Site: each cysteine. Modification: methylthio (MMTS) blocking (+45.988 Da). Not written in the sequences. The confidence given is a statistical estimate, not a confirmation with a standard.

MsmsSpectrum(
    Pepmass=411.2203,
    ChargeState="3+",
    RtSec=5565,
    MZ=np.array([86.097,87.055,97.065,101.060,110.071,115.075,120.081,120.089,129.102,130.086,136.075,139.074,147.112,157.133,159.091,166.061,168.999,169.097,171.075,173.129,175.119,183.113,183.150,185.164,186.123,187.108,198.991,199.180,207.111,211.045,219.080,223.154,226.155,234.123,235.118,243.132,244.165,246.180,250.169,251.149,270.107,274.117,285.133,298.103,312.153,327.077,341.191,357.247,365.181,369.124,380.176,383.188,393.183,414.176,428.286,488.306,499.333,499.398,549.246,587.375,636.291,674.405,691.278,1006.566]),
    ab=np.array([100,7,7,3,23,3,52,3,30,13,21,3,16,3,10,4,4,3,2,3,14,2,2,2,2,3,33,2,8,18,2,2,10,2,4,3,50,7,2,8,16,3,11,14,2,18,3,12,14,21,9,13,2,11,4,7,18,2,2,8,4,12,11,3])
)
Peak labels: 86.097 -> immonium L/I | 120.081 -> immonium F | 244.165 -> y2 | 129.102 -> y1-H2O | 110.071 -> immonium H | 136.075 -> immonium Y | 147.112 -> y1 | 130.086 -> y1-NH3 | 357.247 -> y3 | 414.176 -> b3 | 691.278 -> b5 | 285.133 -> b2 | 226.155 -> y2-H2O | 87.055 -> immonium N | 428.286 -> y4
Best candidate: FHEYNLALPK (99%)
Precursor mass error: -0.5 ppm | Matched intensity: 53% | Backbone bonds with an ion: 7 of 9 | Protein: Vacuolar basic amino acid transporter 1 (VBA1, Q04301) | Location: 26-35 | Species: Saccharomyces cerevisiae | Order not shown by the fragments: F1-H2, Y4-N5

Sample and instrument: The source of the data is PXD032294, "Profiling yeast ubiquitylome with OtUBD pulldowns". This one is from Saccharomyces cerevisiae. Sample details: material: whole cell lysate, affinity pulldown eluate; medium: YPD; time: mid-exponential phase. Proteins were digested with trypsin. Measured on Q Exactive.